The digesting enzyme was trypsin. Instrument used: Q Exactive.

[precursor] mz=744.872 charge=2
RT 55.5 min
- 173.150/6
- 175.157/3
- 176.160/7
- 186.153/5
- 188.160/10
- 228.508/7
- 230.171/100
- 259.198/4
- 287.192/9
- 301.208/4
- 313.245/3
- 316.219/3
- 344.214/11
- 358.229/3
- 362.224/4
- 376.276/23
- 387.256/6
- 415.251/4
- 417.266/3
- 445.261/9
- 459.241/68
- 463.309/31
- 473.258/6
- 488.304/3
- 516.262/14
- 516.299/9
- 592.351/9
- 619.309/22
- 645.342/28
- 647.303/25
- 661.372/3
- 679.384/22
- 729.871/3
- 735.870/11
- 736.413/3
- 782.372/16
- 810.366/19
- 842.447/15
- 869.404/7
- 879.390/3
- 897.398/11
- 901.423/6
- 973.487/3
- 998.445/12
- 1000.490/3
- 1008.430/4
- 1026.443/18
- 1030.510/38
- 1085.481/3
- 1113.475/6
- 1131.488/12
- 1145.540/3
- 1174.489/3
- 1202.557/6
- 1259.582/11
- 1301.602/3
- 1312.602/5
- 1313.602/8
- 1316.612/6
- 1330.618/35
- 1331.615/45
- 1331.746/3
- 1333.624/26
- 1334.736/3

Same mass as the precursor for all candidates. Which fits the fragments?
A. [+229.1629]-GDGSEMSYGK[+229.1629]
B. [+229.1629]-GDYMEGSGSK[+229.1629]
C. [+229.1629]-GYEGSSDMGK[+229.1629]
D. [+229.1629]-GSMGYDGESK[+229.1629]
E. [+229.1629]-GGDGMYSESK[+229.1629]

Option: E; peptide: [+229.1629]-GGDGMYSESK[+229.1629]. b and y ions matched to peaks: 6 for A, 6 for B, 4 for C, 8 for D and 18 for E.

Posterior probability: 0.99
Marked peaks:
230.171  cleaved tag
259.198  a1
287.192  b1
316.219  a2
344.214  b2
376.276  y1
459.241  b3
463.309  y2
516.262  b4
592.351  y3
619.309  a5
647.303  b5
661.372  y4-H2O
679.384  y4
735.870  parent-H2O 2+
782.372  a6
810.366  b6
842.447  y5
869.404  a7
879.390  b7-H2O
897.398  b7
973.487  y6
998.445  a8
1008.430  b8-H2O
1026.443  b8
1030.510  y7
1085.481  a9
1113.475  b9
1145.540  y8
1202.557  y9